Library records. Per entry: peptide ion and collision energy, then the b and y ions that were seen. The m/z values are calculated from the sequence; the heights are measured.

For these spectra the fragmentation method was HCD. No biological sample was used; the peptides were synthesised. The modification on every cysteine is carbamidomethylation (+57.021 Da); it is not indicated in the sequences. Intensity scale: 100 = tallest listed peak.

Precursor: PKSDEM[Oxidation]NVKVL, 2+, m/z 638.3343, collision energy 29
132.1019 2 (y1)
226.1550 31 (b2)
231.1703 17 (y2)
313.1870 4 (b3)
359.2653 17 (y3)
409.6711 3 (b7²⁺)
428.2140 8 (b4)
458.3337 2 (y4)
459.2053 6 (b8²⁺)
523.2527 44 (b9²⁺)
557.2566 4 (b5)
572.3766 1 (y5)
572.7870 100 (b10²⁺)
589.8079 13 (y10²⁺)
704.2920 3 (b6)
719.4120 3 (y6)
818.3349 9 (b7)
848.4546 6 (y7)
917.4033 49 (b8)
963.4816 4 (y8)
1045.4983 14 (b9)
1050.5135 29 (y9)
1178.6085 3 (y10)

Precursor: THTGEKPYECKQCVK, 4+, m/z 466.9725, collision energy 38
136.0755 16 (immonium Y)
147.1128 23 (y1)
239.1139 100 (b2)
246.1812 8 (y2)
331.6863 1 (y5²⁺)
340.1616 14 (b3)
376.1903 1 (b7²⁺)
397.1830 8 (b4)
404.5231 10 (y9³⁺)
406.2119 25 (y3)
411.7017 12 (y6²⁺)
457.7220 1 (b8²⁺)
476.2230 4 (y7²⁺)
526.2256 11 (b5)
534.2704 18 (y4)
542.9254 3 (y13³⁺)
557.7546 19 (y8²⁺)
602.2586 3 (b10²⁺)
606.2810 31 (y9²⁺)
654.3206 4 (b6)
662.3654 11 (y5)
670.3285 4 (y10²⁺)
763.3605 3 (y12²⁺)
822.3961 18 (y6)
951.4387 15 (y7)
1114.5020 10 (y8)
1211.5547 7 (y9)

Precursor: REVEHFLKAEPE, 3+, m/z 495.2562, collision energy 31
148.0604 4 (y1)
245.1132 100 (y2)
286.1510 1 (b2)
326.1641 57 (b5²⁺)
385.2194 5 (b3)
399.6983 27 (b6²⁺)
417.2238 1 (y7²⁺)
456.2403 16 (b7²⁺)
485.7533 7 (y8²⁺)
514.2620 48 (b4)
520.2878 12 (b8²⁺)
555.8063 27 (b9²⁺)
573.2878 8 (y5)
620.3276 64 (b10²⁺)
651.3209 27 (b5)
686.3719 14 (y6)
798.3893 7 (b6)
833.4404 8 (y7)
911.4734 10 (b7)

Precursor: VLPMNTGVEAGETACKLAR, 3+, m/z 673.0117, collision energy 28
175.1190 6 (y1)
213.1598 17 (b2)
410.2289 2 (y7²⁺)
503.2609 2 (y9²⁺)
538.7795 6 (y10²⁺)
603.3008 6 (y11²⁺)
652.8350 6 (y12²⁺)
681.3457 17 (y13²⁺)
718.4028 4 (y6)
731.8696 15 (y14²⁺)
788.8911 53 (y15²⁺)
819.4506 4 (y7)
854.4113 23 (y16²⁺)
902.9377 100 (y17²⁺)
948.4931 4 (y8)
1005.5146 6 (y9)
1076.5518 6 (y10)
1205.5942 6 (y11)

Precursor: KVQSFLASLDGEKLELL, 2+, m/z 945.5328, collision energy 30
132.1019 4 (y1)
228.1707 10 (b2)
245.1860 11 (y2)
356.2292 20 (b3)
374.2286 3 (y3)
443.2613 8 (b4)
487.3126 2 (y4)
590.3297 19 (b5)
615.4076 14 (y5)
702.3801 6 (b13²⁺)
703.4138 32 (b6)
758.9221 50 (b14²⁺)
774.4509 36 (b7)
801.4716 22 (y7)
823.4434 100 (b15²⁺)
831.9510 3 (y15²⁺)
861.4828 14 (b8)
879.9855 65 (b16²⁺)
881.4853 5 (y16²⁺)
916.4986 13 (y8)
974.5670 13 (b9)
1029.5826 9 (y9)
1089.5939 26 (b10)
1116.6146 22 (y10)
1146.6154 4 (b11)
1187.6519 21 (y11)
1275.6580 27 (b12)
1300.7358 12 (y12)
1403.7529 8 (b13)
1447.8043 2 (y13)
1516.8369 2 (b14)

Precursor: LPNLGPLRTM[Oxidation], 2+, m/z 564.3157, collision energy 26
166.0532 1 (y1)
211.1441 8 (b2)
267.1009 3 (y2)
325.1870 18 (b3)
423.2020 3 (y3)
438.2711 19 (b4)
459.2473 5 (y8²⁺)
495.2926 9 (b5)
507.7737 100 (y9²⁺)
633.3389 25 (y5)
690.3604 61 (y6)
705.4294 1 (b7)
803.4444 13 (y7)
861.5305 2 (b8)
917.4873 23 (y8)
1014.5401 4 (y9)

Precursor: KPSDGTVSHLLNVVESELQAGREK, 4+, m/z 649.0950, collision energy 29
147.1128 12 (y1)
226.1550 12 (b2)
401.2325 25 (y7²⁺)
428.2140 25 (b4)
455.2249 62 (b9²⁺)
489.2780 25 (y4)
509.2698 12 (y9²⁺)
511.7669 62 (b10²⁺)
560.3151 62 (y5)
568.3090 25 (b11²⁺)
623.3253 25 (y11²⁺)
625.3304 38 (b12²⁺)
672.8595 12 (y12²⁺)
674.8646 62 (b13²⁺)
688.3737 75 (y6)
722.7220 38 (y20³⁺)
724.3988 38 (b14²⁺)
729.8810 50 (y13²⁺)
761.0643 25 (y21³⁺)
772.3835 25 (b8)
786.4230 100 (y14²⁺)
788.9201 38 (b15²⁺)
790.0750 38 (y22³⁺)
801.4577 25 (y7)
816.4224 25 (b23³⁺)
822.4258 100 (y23³⁺)
832.4361 25 (b16²⁺)
842.9650 50 (y15²⁺)
896.9574 50 (b17²⁺)
909.4424 12 (b9)
1017.5323 25 (y9)

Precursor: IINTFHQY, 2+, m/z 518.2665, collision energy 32
182.0812 34 (y1)
227.1754 33 (b2)
310.1397 12 (y2)
341.2183 4 (b3)
447.1987 49 (y3)
594.2671 13 (y4)
695.3148 17 (y5)
809.3577 100 (y6)
922.4418 33 (y7)

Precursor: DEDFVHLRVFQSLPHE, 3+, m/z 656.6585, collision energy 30
148.0604 6 (y1)
245.0768 50 (b2)
285.1194 25 (y2)
360.1038 76 (b3)
382.1721 100 (y3)
495.2562 2 (y4)
506.7460 15 (b8²⁺)
507.1722 18 (b4)
556.2802 5 (b9²⁺)
556.7960 20 (y9²⁺)
582.2882 8 (y5)
606.2406 3 (b5)
613.3380 37 (y10²⁺)
629.8144 3 (b10²⁺)
681.8675 92 (y11²⁺)
693.8437 12 (b11²⁺)
710.3468 5 (y6)
731.4017 58 (y12²⁺)
737.3597 33 (b12²⁺)
743.2995 11 (b6)
793.9017 17 (b13²⁺)
804.9359 31 (y13²⁺)
842.4281 7 (b14²⁺)
856.3835 3 (b7)
857.4152 6 (y7)
862.4493 49 (y14²⁺)
956.4836 3 (y8)
1112.5847 3 (y9)

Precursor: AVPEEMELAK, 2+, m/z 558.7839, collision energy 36
147.1128 36 (y1)
171.1128 21 (b2)
218.1499 31 (y2)
331.2340 26 (y3)
460.2766 15 (y4)
473.7311 100 (y8²⁺)
591.3171 27 (y5)
720.3597 67 (y6)
849.4022 92 (y7)
946.4550 48 (y8)

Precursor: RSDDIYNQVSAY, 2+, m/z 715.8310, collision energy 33
182.0812 62 (y1)
244.1404 1 (b2)
253.1183 27 (y2)
340.1503 7 (y3)
359.1674 7 (b3)
375.6745 9 (b6²⁺)
432.6960 17 (b7²⁺)
439.2187 2 (y4)
474.1943 44 (b4)
496.7253 30 (b8²⁺)
546.2595 5 (b9²⁺)
567.2773 2 (y5)
587.2784 100 (b5)
589.7755 3 (b10²⁺)
750.3417 78 (b6)
864.3846 50 (b7)
992.4432 84 (b8)
1091.5116 22 (b9)
1178.5437 11 (b10)
1249.5808 5 (b11)